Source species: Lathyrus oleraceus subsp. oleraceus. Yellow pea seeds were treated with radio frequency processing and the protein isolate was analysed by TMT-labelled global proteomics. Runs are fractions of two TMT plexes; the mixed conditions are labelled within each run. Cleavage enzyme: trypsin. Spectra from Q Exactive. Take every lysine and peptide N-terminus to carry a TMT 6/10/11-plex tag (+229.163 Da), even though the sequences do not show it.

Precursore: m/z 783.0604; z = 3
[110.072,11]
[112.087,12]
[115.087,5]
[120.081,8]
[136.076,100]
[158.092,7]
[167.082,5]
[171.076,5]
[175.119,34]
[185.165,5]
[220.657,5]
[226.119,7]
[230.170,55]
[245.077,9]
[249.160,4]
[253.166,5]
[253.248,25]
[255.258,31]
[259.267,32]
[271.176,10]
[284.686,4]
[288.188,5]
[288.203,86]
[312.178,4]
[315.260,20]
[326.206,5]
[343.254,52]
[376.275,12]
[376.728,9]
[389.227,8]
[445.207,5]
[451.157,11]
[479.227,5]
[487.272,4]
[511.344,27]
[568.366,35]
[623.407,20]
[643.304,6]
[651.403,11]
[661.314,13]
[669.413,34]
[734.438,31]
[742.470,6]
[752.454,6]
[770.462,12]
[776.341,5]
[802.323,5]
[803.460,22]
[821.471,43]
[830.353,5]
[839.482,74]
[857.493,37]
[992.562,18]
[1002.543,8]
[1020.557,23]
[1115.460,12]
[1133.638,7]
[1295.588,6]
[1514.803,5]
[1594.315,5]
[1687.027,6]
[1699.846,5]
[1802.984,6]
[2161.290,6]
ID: not identified